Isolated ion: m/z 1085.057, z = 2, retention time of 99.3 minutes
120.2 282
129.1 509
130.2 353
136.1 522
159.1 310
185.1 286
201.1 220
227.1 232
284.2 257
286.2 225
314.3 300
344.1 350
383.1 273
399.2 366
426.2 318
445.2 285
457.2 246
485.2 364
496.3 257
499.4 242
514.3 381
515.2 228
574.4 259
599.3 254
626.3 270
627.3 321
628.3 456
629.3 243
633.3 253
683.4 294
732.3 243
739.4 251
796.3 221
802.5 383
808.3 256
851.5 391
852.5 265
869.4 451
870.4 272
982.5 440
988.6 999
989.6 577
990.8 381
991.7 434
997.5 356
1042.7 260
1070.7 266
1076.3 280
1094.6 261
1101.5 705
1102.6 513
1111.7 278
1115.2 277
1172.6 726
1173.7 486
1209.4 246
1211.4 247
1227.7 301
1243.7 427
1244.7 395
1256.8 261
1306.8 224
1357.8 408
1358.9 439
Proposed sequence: GLLDDINANAALGEEVEANLK
Confidence: confident
Next best: n/a
Molecular formula: C92H153N25O35; Calculated mass: 2168.0961 Da; Backbone bonds with an ion: 12 of 20; From protein: Protein Shroom4 (Shroom4, Q1W617)
Annotated peaks:
m/z 988.6: y9
m/z 1172.6: y11
m/z 1101.5: y10
m/z 989.6: y9 iso1
m/z 1102.6: y10 iso1
m/z 129.1: y1-H2O
m/z 1173.7: y11 iso1
m/z 1243.7: y12
m/z 1357.8: y13
m/z 1244.7: y12 iso1
m/z 802.5: y7
m/z 514.3: b5
m/z 399.2: b4
m/z 997.5: b10
m/z 627.3: b6
m/z 445.2: y4
m/z 1076.3: precursor-H2O++
m/z 574.4: y5
m/z 496.3: b5-H2O
m/z 284.2: b3
m/z 599.3: a6

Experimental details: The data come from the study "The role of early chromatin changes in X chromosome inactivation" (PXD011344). Sampled organism(s): Mus musculus. The sample: strain: TX1072 female embryonic stem cell line or derived clone; material: embryonic stem cell nuclear extract; extract: anti-FLAG immunoprecipitation, on-bead digest. Proteolytic enzyme: trypsin. Data were collected with HCD fragmentation on Orbitrap Fusion. Fragment masses are of low resolution, good to about 0.5 m/z.